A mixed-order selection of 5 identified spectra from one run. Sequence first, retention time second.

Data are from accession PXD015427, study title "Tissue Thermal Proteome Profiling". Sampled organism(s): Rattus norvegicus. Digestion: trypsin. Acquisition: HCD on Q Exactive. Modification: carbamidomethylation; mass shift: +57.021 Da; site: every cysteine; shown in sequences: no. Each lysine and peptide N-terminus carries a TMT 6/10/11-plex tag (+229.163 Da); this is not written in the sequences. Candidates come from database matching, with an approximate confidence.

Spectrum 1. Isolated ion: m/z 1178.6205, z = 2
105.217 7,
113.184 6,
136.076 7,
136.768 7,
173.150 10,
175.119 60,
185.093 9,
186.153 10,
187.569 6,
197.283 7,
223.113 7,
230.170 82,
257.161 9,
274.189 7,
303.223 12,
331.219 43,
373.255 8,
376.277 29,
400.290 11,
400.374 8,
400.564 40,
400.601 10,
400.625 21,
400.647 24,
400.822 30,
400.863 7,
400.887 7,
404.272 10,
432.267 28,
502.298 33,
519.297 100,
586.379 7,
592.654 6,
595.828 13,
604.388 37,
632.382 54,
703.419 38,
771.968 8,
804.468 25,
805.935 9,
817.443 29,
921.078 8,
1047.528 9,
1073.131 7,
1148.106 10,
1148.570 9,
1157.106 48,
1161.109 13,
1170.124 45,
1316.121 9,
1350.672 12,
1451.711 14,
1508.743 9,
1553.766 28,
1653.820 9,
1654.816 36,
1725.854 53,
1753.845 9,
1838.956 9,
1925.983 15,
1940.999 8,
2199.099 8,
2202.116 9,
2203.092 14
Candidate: TTSIATTTTTTTESVEEVVR
Reliability: 0.99
Explained peaks: y1 at 175.119; cleaved tag at 230.170; y2-NH3 at 257.161; y2 at 274.189; a1 at 303.223; b1 at 331.219; y3 at 373.255; a2 at 404.272; b2 at 432.267; y4 at 502.298; b3 at 519.297; a4 at 604.388; b4 at 632.382; b5 at 703.419; b6 at 804.468; y7 at 817.443; y9 at 1047.528; y10 at 1148.570; y12 at 1350.672; y13 at 1451.711; y15 at 1653.820
tR = 47.6 min

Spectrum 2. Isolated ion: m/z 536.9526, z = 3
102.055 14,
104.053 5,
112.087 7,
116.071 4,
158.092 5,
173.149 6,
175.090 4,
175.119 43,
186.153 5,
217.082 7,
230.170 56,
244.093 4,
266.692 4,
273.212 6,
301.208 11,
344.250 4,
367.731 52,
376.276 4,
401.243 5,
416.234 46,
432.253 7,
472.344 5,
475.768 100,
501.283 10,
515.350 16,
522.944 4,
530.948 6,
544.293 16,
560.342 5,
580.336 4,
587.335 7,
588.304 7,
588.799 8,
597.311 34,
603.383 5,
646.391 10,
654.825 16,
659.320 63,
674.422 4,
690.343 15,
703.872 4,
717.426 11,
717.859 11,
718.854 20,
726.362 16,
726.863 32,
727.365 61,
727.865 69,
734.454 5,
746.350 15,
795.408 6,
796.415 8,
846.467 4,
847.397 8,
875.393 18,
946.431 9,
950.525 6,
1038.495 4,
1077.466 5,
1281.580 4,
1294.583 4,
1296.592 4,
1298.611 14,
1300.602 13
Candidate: ADQDSEAMKR
Reliability: 0.99
Explained peaks: E immonium at 102.055; M immonium at 104.053; R-NH3 immonium at 112.087; y1-NH3 at 158.092; y1 at 175.119; internal SE at 217.082; cleaved tag at 230.170; internal DQ at 244.093; y2²⁺ at 266.692; a1 at 273.212; b1 at 301.208; y4²⁺ at 367.731; b2 at 416.234; y5²⁺ at 432.253; y6²⁺ at 475.768; y2-NH3 at 515.350; precursor-H2O³⁺ at 530.948; b3 at 544.293; internal AMK at 560.342; y8-H2O²⁺ at 588.304; y8-NH3²⁺ at 588.799; y8²⁺ at 597.311; y3-NH3 at 646.391; y9²⁺ at 654.825; b4 at 659.320; y4-NH3 at 717.426; y4 at 734.454; b5 at 746.350; y5-NH3 at 846.467; a6 at 847.397; b6 at 875.393; b7 at 946.431; y6 at 950.525; b8 at 1077.466
tR = 19.7 min

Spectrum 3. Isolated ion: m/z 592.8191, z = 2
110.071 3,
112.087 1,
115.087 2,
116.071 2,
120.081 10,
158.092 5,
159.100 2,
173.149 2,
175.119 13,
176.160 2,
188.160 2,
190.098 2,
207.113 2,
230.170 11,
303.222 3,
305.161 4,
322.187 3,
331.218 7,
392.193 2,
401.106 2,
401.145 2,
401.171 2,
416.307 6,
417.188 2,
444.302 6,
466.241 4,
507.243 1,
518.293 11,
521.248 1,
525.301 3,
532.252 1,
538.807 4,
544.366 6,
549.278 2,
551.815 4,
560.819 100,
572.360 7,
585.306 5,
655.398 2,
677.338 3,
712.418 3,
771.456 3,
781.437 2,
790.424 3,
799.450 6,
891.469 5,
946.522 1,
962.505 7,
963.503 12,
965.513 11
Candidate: TIQM[Oxidation]GSFR
Reliability: 0.99
Explained peaks: R-NH3 immonium at 112.087; F immonium at 120.081; y1-NH3 at 158.092; y1 at 175.119; cleaved tag at 230.170; a1 at 303.222; y2-NH3 at 305.161; y2 at 322.187; b1 at 331.218; y3-NH3 at 392.193; a2 at 416.307; b2 at 444.302; y4 at 466.241; a3 at 544.366; y5-CH4SO at 549.278; precursor-CH4SO²⁺ at 560.819; b3 at 572.360; b4-CH4SO at 655.398; y6-CH4SO at 677.338; b5-CH4SO at 712.418; y7-CH4SO at 790.424; b6-CH4SO at 799.450; b7-CH4SO at 946.522
tR = 29.0 min

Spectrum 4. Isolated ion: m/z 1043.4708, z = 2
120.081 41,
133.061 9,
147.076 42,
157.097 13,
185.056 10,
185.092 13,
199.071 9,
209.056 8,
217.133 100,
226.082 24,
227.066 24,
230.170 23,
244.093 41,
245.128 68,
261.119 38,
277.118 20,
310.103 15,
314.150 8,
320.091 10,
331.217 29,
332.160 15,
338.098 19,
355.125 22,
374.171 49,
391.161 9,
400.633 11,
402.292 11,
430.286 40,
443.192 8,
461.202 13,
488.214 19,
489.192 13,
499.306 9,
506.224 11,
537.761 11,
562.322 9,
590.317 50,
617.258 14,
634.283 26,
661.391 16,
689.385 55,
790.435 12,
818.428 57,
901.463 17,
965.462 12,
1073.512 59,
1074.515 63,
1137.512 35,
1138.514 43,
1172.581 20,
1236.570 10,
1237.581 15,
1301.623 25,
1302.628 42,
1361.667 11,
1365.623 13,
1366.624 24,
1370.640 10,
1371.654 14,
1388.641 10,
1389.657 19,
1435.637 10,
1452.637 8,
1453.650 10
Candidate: TVCVEM[Oxidation]GDVESPFENQ
Reliability: 0.99
Explained peaks: F immonium at 120.081; y1 at 147.076; cleaved tag at 230.170; y2-NH3 at 244.093; y2 at 261.119; internal SPF-H2O at 314.150; internal M[Oxidation]GD at 320.091; b1 at 331.217; internal SPF at 332.160; internal PFE at 374.171; internal FEN at 391.161; a2 at 402.292; b2 at 430.286; internal ESPF at 461.202; internal VCVE at 488.214; a3 at 562.322; b3 at 590.317; y5-NH3 at 617.258; y5 at 634.283; a4 at 661.391; b4 at 689.385; a5 at 790.435; b5 at 818.428; b6-CH4SO at 901.463; b6 at 965.462; b8-CH4SO at 1073.512; b8-CH4SO isotope at 1074.515; b8 at 1137.512; b8 isotope at 1138.514; b9-CH4SO at 1172.581; b9 at 1236.570; b10-CH4SO at 1301.623; b10 at 1365.623
tR = 46.4 min

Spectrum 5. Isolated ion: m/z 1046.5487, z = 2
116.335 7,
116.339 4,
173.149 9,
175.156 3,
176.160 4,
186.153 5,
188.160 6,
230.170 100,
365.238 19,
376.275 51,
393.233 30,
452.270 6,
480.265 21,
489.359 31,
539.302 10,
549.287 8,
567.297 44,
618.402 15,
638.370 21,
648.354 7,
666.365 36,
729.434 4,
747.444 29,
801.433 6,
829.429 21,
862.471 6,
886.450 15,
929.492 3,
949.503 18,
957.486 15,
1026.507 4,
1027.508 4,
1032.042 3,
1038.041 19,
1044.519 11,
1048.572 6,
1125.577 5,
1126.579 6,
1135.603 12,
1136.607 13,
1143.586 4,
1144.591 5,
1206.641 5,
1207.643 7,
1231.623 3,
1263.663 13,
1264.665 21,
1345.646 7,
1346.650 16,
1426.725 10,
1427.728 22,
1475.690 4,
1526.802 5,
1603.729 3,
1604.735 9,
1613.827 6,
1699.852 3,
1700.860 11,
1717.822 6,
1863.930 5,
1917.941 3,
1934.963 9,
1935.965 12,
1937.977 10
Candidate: YSSVYGASVSDEELK
Reliability: 0.99
Explained peaks: cleaved tag at 230.170; a1 at 365.238; y1 at 376.275; b1 at 393.233; a2 at 452.270; b2 at 480.265; y2 at 489.359; a3 at 539.302; b3-H2O at 549.287; b3 at 567.297; y3 at 618.402; a4 at 638.370; b4-H2O at 648.354; b4 at 666.365; y4-H2O at 729.434; y4 at 747.444; a5 at 801.433; b5 at 829.429; y5 at 862.471; b6 at 886.450; a7 at 929.492; y6 at 949.503; b7 at 957.486; b8-H2O at 1026.507; b8-H2O isotope at 1027.508; precursor-NH3²⁺ at 1038.041; b8 at 1044.519; y7 at 1048.572; b9-H2O at 1125.577; b9-H2O isotope at 1126.579; y8 at 1135.603; y8 isotope at 1136.607; b9 at 1143.586; b9 isotope at 1144.591; y9 at 1206.641; y9 isotope at 1207.643; y10 at 1263.663; b11 at 1345.646; y11 at 1426.725; b13 at 1603.729; y14 at 1699.852
tR = 43.6 min